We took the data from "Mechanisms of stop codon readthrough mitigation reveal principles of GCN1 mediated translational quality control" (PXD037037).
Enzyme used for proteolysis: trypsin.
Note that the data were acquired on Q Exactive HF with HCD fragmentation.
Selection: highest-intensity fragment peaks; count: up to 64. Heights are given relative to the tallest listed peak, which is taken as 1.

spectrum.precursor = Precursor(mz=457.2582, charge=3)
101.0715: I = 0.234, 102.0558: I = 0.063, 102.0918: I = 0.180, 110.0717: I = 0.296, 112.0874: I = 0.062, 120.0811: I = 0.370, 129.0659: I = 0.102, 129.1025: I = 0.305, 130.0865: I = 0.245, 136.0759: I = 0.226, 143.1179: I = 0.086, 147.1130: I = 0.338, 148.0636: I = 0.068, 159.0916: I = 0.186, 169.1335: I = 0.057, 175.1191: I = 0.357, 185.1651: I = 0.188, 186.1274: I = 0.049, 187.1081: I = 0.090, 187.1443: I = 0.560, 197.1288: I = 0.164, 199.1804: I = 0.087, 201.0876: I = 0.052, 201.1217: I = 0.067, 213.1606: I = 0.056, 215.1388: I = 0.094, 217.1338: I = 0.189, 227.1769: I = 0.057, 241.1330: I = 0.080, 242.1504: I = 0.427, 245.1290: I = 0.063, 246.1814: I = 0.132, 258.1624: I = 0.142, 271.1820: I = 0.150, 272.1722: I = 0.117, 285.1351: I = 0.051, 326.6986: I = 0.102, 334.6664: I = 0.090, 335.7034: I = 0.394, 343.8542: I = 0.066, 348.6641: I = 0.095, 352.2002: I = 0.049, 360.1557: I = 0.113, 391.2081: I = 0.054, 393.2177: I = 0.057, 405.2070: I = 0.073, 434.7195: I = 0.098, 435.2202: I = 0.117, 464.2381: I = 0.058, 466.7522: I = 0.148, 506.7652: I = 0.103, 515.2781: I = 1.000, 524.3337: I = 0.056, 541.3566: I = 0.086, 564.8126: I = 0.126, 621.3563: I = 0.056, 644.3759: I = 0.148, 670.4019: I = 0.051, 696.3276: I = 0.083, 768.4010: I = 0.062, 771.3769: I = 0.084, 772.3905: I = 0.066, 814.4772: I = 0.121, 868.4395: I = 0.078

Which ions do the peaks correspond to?
175.1191 [y1] | 541.3566 [y4] | 271.1820 [y4^2] | 670.4019 [y5] | 335.7034 [y5^2] | 393.2177 [y6^2] | 466.7522 [y7^2] | 515.2781 [y8^2] | 564.8126 [y9^2] | 621.3563 [y10^2] | 129.0659 [b2] | 242.1504 [b3] | 524.3337 [y4-NH3] | 326.6986 [y5-H2O^2] | 768.4010 [y6-NH3] | 506.7652 [y8-NH3^2] | 101.0715 [a2] | 169.1335 [int. VP-CO] | 185.1651 [int. LV-CO] | 197.1288 [int. VP] | 213.1606 [int. LV] | 217.1338 [int. PF-CO] | 245.1290 [int. PF] | 360.1557 [int. PFD] | 102.0558 [immonium E] | 112.0874 [immonium R-NH3] | 120.0811 [immonium F]

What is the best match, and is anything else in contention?
GALVPFDEPLRR
Confidence: confident, 99%